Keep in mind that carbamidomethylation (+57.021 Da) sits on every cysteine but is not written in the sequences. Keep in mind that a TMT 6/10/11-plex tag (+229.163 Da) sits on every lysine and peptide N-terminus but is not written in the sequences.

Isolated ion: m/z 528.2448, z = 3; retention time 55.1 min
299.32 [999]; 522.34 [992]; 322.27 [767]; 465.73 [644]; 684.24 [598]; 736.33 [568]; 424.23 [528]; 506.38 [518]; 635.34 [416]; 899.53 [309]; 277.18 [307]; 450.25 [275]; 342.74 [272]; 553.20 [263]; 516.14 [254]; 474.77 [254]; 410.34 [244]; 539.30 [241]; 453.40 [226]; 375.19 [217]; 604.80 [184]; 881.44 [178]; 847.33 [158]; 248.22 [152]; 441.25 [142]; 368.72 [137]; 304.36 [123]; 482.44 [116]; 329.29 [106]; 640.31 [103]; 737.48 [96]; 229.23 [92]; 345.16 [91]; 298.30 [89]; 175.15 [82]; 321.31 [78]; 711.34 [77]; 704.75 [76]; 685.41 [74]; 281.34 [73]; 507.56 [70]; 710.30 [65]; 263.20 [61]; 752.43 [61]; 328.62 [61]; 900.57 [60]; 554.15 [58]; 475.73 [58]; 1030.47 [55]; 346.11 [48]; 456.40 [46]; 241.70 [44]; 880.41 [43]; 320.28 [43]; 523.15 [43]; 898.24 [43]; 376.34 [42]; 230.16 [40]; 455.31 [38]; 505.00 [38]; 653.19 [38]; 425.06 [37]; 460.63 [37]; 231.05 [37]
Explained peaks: 175.15 y1 +R; 304.36 y2 +E; 375.19 y3 +A; 506.38 y4 +M; 635.34 y5 +E; 736.33 y6 +T; 368.72 y6²⁺; 899.53 y7 +Y; 450.25 y7²⁺; 1030.47 y8 +M; 516.14 y8²⁺; 482.44 b2 +HD; 241.70 b2²⁺; 553.20 b3 +A; 277.18 b3²⁺; 684.24 b4 +M; 342.74 b4²⁺; 847.33 b5 +Y; 424.23 b5²⁺; 474.77 b6²⁺ +T; 539.30 b7²⁺ +E; 604.80 b8²⁺ +M; 640.31 b9²⁺ +A; 704.75 b10²⁺ +E; 441.25 y7-H2O²⁺; 465.73 b6-H2O²⁺; 522.34 parent-H2O³⁺; 376.34 y3 M+1; 507.56 y4 M+1; 554.15 b3 M+1; 685.41 b4 M+1; 737.48 y6 M+1; 900.57 y7 M+1
Peptide matches:
1. HDAMYTEMAER	99%
Theoretical neutral mass: 1581.7119 Da
Precursor error: +0.5 ppm
Cleavages seen: 9 of 10
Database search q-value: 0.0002
Protein: Adenosine kinase (PAPYR_5694, A0ABQ8UGW6)
Protein positions: 46-56
Taxon: Paratrimastix pyriformis
Measured neutral mass: 1581.713 Da
Stretches of unproven order: H1-D2

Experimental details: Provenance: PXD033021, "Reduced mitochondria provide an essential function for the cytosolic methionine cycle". Taxon: Paratrimastix pyriformis. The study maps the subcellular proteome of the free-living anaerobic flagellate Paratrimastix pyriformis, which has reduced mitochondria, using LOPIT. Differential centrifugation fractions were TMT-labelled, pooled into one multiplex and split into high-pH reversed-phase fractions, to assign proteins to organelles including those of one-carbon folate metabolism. Recorded for this sample: material: cells; tmt channels: differential centrifugation subcellular fractions (LOPIT). The proteins underwent trypsin digestion. The measurements used Orbitrap Fusion as the mass spectrometer and CID for fragmentation. Fragment m/z values are accurate only to about 0.5.